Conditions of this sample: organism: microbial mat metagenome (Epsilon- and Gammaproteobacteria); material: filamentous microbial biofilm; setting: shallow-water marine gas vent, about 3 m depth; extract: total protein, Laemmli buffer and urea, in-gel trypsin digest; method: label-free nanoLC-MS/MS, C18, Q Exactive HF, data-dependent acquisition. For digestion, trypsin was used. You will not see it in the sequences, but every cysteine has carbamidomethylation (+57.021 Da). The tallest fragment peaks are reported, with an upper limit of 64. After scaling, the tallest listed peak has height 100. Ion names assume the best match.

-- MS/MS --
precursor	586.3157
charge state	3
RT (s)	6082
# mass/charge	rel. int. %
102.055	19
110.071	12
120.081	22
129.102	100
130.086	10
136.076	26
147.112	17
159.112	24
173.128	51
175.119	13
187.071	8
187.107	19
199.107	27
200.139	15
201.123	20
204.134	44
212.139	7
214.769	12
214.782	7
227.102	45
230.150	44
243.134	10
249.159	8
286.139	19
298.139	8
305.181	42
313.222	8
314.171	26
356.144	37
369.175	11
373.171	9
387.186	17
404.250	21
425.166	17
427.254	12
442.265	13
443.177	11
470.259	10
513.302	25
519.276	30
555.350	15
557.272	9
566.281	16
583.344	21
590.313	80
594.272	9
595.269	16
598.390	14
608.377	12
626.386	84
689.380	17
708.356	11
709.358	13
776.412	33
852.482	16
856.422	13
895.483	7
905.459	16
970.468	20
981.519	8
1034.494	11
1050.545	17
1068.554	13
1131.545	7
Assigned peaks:
ion	m/z
y2	204.13
y3	305.18
y4	404.25
y5	519.28
y6	590.31
y7	689.38
y8	776.41
y9	905.46
y10	1034.49
y11	1131.55
y11 2+	566.28
b2	200.14
b3	313.22
b4	442.27
b5	513.30
b6	626.39
b8	852.48
b9	981.52
b10	1068.55
y2-NH3	187.11
y11-H2O 2+	557.27
b6-H2O	608.38
b10-H2O	1050.55
a6	598.39
int. VT-CO	173.13
int. AD	187.07
int. PE-CO	199.11
int. VT	201.12
int. TK-H2O	212.14
int. PE	227.10
int. TK	230.15
int. LE	243.13
int. VAD	286.14
int. LEA	314.17
int. PEE	356.14
int. SVAD	373.17
int. ESVA	387.19
int. LEAL	427.25
int. PEES	443.18
imm E	102.06
Peptide call: AKLEALPEESVADVTKG [confident, 99%]
Calculated monoisotopic mass: 1755.9254 Da
Explained intensity: 69%
Backbone bonds with an ion: 14 of 16
Neutral mass: 1755.925 Da
Order taken from the database: A1-K2, K16-G17